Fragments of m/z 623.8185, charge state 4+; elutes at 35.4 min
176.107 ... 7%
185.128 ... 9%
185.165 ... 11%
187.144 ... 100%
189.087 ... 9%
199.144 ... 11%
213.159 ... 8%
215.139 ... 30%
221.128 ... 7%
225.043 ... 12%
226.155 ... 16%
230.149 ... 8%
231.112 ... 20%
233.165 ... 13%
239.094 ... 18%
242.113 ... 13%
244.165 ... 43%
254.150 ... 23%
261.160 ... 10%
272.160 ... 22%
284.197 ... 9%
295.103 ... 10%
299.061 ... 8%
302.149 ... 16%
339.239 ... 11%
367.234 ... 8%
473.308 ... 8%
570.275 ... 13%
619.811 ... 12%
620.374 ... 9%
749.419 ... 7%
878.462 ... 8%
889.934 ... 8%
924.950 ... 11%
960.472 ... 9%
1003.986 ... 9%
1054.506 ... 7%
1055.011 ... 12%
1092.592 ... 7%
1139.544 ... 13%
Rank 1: GITITSAATTC(cam)HWTLEEFTKPK [high, 99%]
Molecular formula: C111H174N28O35S
Share of listed intensity explained: 34%
Cleavages seen: 11 of 21
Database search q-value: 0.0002
Neutral mass: 2491.245 Da
Identified fragments:
176.107 ... 7% [?]
185.128 ... 9% [?]
185.165 ... 11% [?]
187.144 ... 100% [?]
189.087 ... 9% [?]
199.144 ... 11% [?]
213.159 ... 8% [?]
215.139 ... 30% [?]
221.128 ... 7% [?]
225.043 ... 12% [?]
226.155 ... 16% [y2-H2O]
230.149 ... 8% [?]
231.112 ... 20% [?]
233.165 ... 13% [?]
239.094 ... 18% [?]
242.113 ... 13% [?]
244.165 ... 43% [y2]
254.150 ... 23% [b3-H2O]
261.160 ... 10% [?]
272.160 ... 22% [b3]
284.197 ... 9% [?]
295.103 ... 10% [?]
299.061 ... 8% [?]
302.149 ... 16% [?]
339.239 ... 11% [?]
367.234 ... 8% [b4-H2O]
473.308 ... 8% [y4]
570.275 ... 13% [?]
619.811 ... 12% [?]
620.374 ... 9% [y5]
749.419 ... 7% [y6]
878.462 ... 8% [y7]
889.934 ... 8% [?]
924.950 ... 11% [y15++]
960.472 ... 9% [y16++]
1003.986 ... 9% [y17++]
1054.506 ... 7% [y18++]
1055.011 ... 12% [y18++ iso1]
1092.592 ... 7% [y9]
1139.544 ... 13% [?]

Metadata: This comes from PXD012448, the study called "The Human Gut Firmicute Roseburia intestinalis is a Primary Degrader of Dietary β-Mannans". The sample originates from Roseburia intestinalis L1-82. Digestion: trypsin. The mass spectrometer used was Q Exactive, with HCD as the fragmentation method.